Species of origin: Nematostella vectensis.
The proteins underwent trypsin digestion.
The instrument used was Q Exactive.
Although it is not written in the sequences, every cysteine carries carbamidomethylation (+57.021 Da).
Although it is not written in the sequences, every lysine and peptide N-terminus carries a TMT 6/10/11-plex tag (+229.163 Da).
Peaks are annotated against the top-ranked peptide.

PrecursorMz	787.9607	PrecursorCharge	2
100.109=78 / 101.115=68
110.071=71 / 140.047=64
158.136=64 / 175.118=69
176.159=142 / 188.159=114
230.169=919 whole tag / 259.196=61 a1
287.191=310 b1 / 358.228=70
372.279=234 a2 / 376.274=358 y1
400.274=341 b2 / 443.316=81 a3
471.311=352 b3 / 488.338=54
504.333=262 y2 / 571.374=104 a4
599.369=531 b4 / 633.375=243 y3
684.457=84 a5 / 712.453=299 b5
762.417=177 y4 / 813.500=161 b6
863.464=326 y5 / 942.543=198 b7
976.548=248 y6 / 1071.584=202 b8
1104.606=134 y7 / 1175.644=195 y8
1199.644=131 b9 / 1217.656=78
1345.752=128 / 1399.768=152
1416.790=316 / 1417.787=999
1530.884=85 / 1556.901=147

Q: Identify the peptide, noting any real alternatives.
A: GLAQLTEEQK (0.99)

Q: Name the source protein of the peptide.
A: T-complex protein 11-like protein 1 (NEMVEDRAFT_v1g241427, A7RXT1), residues 361 to 370.

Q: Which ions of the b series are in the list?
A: b1, b2, b3, b4, b5, b6, b7, b8 and b9.